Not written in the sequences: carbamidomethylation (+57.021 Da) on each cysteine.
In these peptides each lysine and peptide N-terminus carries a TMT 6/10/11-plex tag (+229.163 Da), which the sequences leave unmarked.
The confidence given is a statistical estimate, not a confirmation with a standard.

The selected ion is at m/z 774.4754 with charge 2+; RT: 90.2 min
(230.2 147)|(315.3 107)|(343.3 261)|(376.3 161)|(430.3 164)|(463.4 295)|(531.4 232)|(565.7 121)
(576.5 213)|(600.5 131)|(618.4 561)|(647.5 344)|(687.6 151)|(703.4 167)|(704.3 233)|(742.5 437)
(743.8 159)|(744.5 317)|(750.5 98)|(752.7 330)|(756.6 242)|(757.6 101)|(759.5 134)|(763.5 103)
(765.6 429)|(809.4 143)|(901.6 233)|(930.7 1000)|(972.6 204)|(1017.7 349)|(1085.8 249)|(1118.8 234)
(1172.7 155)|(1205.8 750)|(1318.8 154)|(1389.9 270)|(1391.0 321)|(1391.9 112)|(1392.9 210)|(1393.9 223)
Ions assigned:
376.3 → y1 +K
463.4 → y2 +S
576.5 → y3 +L
647.5 → y4 +A
930.7 → y7 +PSV
1017.7 → y8 +S
1118.8 → y9 +T
1205.8 → y10 +S
343.3 → b1 +I
430.3 → b2 +S
531.4 → b3 +T
618.4 → b4 +S
901.6 → b7 +PSV
972.6 → b8 +A
1085.8 → b9 +L
1172.7 → b10 +S
600.5 → b4-H2O
315.3 → a1
765.6 → precursor-H2O²⁺
Top hit: ISTSPSVALSK
Match confidence: 99%
Mods: only the fixed ones
Molecular formula: C63[13C]8H124N14[15N]2O21
Calculated monoisotopic mass: 1546.9336 Da
Explained intensity: 59%
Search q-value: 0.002
Source protein: BCL-6 corepressor (BCOR, Q6W2J9)
Taxon: Homo sapiens
Order taken from the database: P5-V7

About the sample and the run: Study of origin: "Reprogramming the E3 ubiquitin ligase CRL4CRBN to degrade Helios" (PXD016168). Biological source: Homo sapiens. Sample conditions: run type: fraction series; strain: Jurkat; material: cells; health: T-cell acute lymphoblastic leukemia cell line; time: 4 hours; tmt channels: vehicle (DMSO) x3, ALV1 1 µM, ALV2 1 µM; fraction: 12. Cleaved with trypsin. Acquired on Orbitrap Fusion Lumos with CID. Fragment m/z values are accurate only to about 0.5.